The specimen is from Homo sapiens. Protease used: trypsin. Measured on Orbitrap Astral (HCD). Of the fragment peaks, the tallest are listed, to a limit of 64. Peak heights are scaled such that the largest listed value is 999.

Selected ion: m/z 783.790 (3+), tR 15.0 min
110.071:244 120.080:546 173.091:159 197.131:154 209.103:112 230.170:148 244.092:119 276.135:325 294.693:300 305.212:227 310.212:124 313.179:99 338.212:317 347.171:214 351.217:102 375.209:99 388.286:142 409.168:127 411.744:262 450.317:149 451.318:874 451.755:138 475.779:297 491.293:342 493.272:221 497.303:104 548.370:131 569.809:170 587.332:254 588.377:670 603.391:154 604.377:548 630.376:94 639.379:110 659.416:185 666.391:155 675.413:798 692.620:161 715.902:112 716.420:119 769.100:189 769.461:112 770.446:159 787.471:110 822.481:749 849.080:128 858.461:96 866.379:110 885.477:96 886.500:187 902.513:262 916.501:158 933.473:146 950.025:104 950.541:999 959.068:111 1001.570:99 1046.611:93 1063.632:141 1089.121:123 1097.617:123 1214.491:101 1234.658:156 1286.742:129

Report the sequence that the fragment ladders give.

The precursor's neutral mass is 2348.348 Da, given m/z 783.790 and charge 3+.

The y series goes from the C-terminus, and its starting value is water plus a proton (19.018):
y1 451.318: +432.300 = K(+304.21)
y2 588.377: +137.059 = H
y3 659.416: +71.039 = A
y4 787.471: +128.055 = Q
y6 1001.570: +214.099 = tentatively D + V, order unknown
y 1286.742: +285.172 = a stretch that the mass alone does not identify
Step from the final y ion to the whole peptide (MH+): 1062.61 = a stretch that the mass alone does not identify

Beginning at a proton (1.007), read the b ions from the N-terminus:
b1 491.293: +490.286 = W with the terminal +304.21
b2 604.377: +113.084 = L/I
b3 675.413: +71.036 = A
b4 822.481: +147.068 = F
b5 950.541: +128.060 = Q
b6 1063.632: +113.091 = L/I

So far the sequence reads [TMTpro]-WLAFQL<gap 285.172><gap 214.099>QAHK[TMTpro], with masses in place of the unread parts. L = Leu or Ile.

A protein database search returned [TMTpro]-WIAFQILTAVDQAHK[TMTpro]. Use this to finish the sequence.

285.172 = LTA (calculated 285.169)
214.099 = VD (calculated 214.095)
Its calculated mass is 2348.350 Da, and the precursor gives 2348.348.

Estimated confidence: confident
Peak annotations:
451.318: y1
588.377: y2
294.693: y2^2
659.416: y3
787.471: y4
451.755: y5^2
1001.570: y6
587.332: y8^2
1286.742: y9
491.293: b1
604.377: b2
675.413: b3
822.481: b4
950.541: b5
1063.632: b6
950.025: b14^2
769.461: y4-18
770.446: y4-17
885.477: y5-17
173.091: TA internal
209.103: AH internal
244.092: DQ internal
276.135: FQ internal
347.171: AFQ internal
110.071: immonium H
120.080: immonium F
305.212: cleaved tag